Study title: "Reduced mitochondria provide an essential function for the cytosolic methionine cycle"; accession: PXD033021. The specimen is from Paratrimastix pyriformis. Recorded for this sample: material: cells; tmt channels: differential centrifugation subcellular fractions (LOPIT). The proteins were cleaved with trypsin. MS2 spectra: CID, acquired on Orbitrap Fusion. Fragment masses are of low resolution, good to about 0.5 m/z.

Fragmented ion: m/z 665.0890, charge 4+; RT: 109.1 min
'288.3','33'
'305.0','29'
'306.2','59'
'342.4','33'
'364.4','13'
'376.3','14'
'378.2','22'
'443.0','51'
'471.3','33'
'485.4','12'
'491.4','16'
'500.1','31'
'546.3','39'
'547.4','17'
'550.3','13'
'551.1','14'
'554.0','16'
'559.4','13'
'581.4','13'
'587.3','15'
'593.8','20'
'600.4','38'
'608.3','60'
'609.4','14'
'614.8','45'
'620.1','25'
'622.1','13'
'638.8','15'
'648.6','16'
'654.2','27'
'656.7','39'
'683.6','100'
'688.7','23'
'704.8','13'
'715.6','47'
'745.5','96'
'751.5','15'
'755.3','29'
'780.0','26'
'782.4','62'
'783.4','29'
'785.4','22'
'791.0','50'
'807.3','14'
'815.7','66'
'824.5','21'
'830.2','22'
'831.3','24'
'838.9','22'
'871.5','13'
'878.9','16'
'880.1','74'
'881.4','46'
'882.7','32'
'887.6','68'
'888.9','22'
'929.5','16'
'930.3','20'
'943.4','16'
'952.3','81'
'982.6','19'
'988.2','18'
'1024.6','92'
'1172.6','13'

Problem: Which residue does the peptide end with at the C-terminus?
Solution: R (arginine).

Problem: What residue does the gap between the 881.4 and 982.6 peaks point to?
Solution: gap=101.2; residue=threonine (T); residue mass=101.0

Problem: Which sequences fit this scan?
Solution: [TMT6plex]-LQHFENTEFNWTVVHEELR
Match confidence: 99%

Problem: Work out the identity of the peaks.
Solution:
y2+	288.3
y5++	342.4
b4++	378.2
b5++	443.0
b2+	471.3
b6++	500.1
y4+	546.3
y4+ M+1	547.4
b7++	550.3
b3+	608.3
b3+ M+1	609.4
b8++	614.8
b9++	688.7
y11++	715.6
b10++	745.5
b4+	755.3
y12++	780.0
y6+	782.4
y6+ M+1	783.4
b17+++	791.0
b12-H2O++	880.1
y7+	881.4
y14++	887.6
b12++	888.9
b13-H2O++	929.5
y15++	952.3
y8+	982.6
b14++	988.2

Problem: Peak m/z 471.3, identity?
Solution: m/z: 471.3 | Ion: b2+ | Description: the first 2 residues (LQ), charge 1+

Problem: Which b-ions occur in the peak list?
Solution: b2, b3, b4, b5, b6, b7, b8, b9, b10, b12, b14 and b17.